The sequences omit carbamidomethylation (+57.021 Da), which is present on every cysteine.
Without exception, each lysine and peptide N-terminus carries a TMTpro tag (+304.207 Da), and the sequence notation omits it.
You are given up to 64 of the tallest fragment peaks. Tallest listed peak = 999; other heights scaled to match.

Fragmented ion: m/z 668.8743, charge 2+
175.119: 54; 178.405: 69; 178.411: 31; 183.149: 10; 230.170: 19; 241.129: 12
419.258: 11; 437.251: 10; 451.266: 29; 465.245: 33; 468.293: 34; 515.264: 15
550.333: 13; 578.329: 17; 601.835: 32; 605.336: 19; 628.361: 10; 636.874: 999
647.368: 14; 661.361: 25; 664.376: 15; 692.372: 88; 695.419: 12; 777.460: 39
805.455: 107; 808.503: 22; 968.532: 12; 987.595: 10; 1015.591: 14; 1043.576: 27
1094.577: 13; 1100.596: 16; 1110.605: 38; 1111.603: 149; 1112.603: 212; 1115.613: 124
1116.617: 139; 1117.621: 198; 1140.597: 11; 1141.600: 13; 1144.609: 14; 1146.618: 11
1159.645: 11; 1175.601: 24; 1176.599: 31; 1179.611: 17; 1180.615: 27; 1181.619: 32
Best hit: CINIPLM[Oxidation]R
Confidence in the match: 0.85
Other possibilities: none in contention
Elemental formula: C51[13C]7H102N14[15N]2O15S2 | Calculated mass: 1335.7328 Da | Bonds covered: 6 of 7 | Cleavage: one end was not made by the enzyme
Interpreted peaks:
175.119: 54 y1; 178.405: 69 none; 178.411: 31 none; 183.149: 10 none; 230.170: 19 none; 241.129: 12 none
419.258: 11 none; 437.251: 10 a1; 451.266: 29 none; 465.245: 33 b1; 468.293: 34 y4-CH4SO; 515.264: 15 y4-NH3
550.333: 13 a2; 578.329: 17 b2; 601.835: 32 none; 605.336: 19 none; 628.361: 10 none; 636.874: 999 precursor-CH4SO 2+
647.368: 14 none; 661.361: 25 none; 664.376: 15 a3; 692.372: 88 b3; 695.419: 12 y6-CH4SO; 777.460: 39 a4
805.455: 107 b4; 808.503: 22 y7-CH4SO; 968.532: 12 none; 987.595: 10 a6; 1015.591: 14 b6; 1043.576: 27 none
1094.577: 13 none; 1100.596: 16 none; 1110.605: 38 none; 1111.603: 149 none; 1112.603: 212 none; 1115.613: 124 none
1116.617: 139 none; 1117.621: 198 none; 1140.597: 11 none; 1141.600: 13 none; 1144.609: 14 b7-H2O; 1146.618: 11 none
1159.645: 11 none; 1175.601: 24 none; 1176.599: 31 none; 1179.611: 17 none; 1180.615: 27 none; 1181.619: 32 none

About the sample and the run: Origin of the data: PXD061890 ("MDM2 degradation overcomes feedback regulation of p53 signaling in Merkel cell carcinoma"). Organism: Homo sapiens. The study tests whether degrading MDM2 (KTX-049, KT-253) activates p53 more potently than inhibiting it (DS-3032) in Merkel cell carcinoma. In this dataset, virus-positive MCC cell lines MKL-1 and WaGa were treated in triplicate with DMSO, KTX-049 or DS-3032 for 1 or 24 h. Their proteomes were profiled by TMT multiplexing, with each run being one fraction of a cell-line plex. Peptides were generated by digestion with trypsin. Run on Orbitrap Fusion Lumos, fragmented with HCD.